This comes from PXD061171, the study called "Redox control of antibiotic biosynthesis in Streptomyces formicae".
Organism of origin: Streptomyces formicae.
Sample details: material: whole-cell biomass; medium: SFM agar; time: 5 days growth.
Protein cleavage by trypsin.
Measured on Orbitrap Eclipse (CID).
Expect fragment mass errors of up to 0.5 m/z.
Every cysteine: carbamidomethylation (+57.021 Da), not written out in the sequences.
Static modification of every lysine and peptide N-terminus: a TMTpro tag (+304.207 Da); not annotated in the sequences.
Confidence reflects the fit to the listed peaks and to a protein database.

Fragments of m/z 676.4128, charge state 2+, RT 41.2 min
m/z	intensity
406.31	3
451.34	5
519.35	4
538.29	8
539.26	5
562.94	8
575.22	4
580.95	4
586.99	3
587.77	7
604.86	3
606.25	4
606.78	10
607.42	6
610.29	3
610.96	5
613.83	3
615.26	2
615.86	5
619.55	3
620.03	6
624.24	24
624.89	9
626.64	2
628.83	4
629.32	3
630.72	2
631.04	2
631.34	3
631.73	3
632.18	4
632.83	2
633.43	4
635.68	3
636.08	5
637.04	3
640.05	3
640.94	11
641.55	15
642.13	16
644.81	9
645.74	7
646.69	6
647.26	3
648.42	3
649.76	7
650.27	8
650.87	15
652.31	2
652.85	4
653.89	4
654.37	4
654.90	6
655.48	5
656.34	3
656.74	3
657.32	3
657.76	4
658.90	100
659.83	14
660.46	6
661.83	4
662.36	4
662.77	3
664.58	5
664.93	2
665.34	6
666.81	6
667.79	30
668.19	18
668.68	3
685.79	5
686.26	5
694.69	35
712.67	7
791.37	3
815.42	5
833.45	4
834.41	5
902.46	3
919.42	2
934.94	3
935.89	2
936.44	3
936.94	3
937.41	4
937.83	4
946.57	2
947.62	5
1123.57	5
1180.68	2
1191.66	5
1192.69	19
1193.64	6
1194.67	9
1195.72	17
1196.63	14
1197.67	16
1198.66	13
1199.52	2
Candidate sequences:
- TLSAHSK (fairly confident)
Mods: only the fixed ones
Formula: C47[13C]14H104N12[15N]4O17
Calculated mass: 1350.8116 Da
Intensity explained: 5%
Protein's organism: Streptomyces formicae
What each peak is: 406.31 = b1+, 451.34 = y1+, 519.35 = b2+, 538.29 = y2+, 815.42 = y5-H2O+, 833.45 = y5+, 946.57 = y6+